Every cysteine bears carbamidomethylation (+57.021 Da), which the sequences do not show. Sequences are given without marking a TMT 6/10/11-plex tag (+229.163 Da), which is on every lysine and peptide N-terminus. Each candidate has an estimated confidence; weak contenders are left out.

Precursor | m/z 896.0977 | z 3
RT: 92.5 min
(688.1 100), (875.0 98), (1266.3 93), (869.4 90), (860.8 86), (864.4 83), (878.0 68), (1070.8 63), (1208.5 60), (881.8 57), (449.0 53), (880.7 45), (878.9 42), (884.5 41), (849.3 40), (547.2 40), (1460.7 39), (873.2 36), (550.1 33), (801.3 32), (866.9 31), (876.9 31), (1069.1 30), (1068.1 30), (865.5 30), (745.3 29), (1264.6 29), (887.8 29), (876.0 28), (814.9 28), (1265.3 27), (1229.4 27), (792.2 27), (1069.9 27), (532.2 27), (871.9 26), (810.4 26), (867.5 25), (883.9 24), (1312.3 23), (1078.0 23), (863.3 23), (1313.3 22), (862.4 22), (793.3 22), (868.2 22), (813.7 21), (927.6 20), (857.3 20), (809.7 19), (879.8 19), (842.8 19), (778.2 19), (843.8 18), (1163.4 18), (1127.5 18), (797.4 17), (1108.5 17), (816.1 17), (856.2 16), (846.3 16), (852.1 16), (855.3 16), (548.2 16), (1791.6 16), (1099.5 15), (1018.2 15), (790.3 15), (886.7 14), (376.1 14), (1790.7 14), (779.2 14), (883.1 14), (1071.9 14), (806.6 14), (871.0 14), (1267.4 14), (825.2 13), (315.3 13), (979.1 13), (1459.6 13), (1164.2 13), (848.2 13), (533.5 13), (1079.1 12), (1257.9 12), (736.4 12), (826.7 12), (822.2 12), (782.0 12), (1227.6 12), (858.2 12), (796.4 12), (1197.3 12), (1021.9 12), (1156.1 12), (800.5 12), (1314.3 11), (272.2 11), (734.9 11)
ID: MADTSSMDEDFESDYKK
Confidence: 99%
Modifications: only the fixed ones | Molecular formula: C106[13C]12H183N22[15N]3O41S2 | Precursor error: -1.7 ppm | Share of listed intensity explained: 19% | Cleavages seen: 11 of 16 | Order not shown by the fragments: A2-D3, T4-S6, S13-D14, Y15-K16
Marked peaks: y1 376.1, y3^2 449.0, b3 547.2, b3 13C 548.2, y5^2 550.1, y7^2 688.1, y8^2 745.3, y9^2 810.4, b6 822.2, y10^2 867.5, y14^2 1070.8, b16^2 1156.1, y16^2 1163.4, y6 1227.6, b11 1459.6, b14 1790.7, b14 13C 1791.6

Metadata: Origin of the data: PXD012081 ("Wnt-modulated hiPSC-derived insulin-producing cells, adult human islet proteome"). The biological source of the sample is Homo sapiens. Sample conditions: run type: fraction series; material: hiPSC-derived pancreatic endocrine cells and adult pancreatic islets (mixed in TMT pool); extract: basic pH reversed-phase peptide fraction. Cleavage enzyme: trypsin. Spectra were acquired by CID fragmentation; the instrument was Orbitrap Fusion. Low-resolution MS/MS; allow 0.5 m/z on fragment masses.